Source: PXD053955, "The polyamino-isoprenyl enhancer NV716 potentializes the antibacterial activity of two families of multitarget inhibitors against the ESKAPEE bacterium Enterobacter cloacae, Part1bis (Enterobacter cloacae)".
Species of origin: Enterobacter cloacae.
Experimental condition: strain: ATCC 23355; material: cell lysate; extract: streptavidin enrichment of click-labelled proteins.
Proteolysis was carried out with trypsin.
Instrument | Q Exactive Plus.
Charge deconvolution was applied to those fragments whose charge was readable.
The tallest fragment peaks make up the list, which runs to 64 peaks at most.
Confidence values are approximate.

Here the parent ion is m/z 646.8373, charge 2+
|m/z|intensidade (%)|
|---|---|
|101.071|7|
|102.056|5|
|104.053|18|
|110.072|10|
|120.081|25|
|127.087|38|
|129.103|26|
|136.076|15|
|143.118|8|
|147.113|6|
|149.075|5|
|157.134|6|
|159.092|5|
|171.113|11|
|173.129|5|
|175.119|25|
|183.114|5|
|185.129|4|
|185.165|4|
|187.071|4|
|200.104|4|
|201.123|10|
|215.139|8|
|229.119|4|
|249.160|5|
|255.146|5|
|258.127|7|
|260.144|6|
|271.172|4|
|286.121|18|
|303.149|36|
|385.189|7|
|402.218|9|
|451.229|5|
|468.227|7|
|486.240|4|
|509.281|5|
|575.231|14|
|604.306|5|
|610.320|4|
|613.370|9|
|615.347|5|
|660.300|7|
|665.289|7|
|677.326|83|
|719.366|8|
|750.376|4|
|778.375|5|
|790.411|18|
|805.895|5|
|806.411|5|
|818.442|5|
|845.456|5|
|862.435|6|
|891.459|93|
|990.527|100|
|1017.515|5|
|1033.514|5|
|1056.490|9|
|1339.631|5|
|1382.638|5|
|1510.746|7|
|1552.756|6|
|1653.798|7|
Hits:
* MK[Carbamyl]VTLPEFER | 85%
Theoretical neutral mass: 1291.6595 Da
Precursor error: +0.5 ppm
Explained intensity: 59%
Bond coverage: 6 of 9
Precursor neutral mass: 1291.660 Da
Residues the ladder does not order: M1-K2, P6-E7, F8-E9
Labelled peaks: y1 (175.119); y3 (451.229); y5 (677.326); y6 (790.411); y7 (891.459); y8 (990.527); b2 (303.149); b3 (402.218); y5-NH3 (660.300); b2-NH3 (286.121); b3-NH3 (385.189); b4-NH3 (486.240); internal VT-CO (173.129); internal VT-H2O (183.114); internal VT (201.123); internal TL (215.139); imm E (102.056); imm M (104.053); imm F (120.081)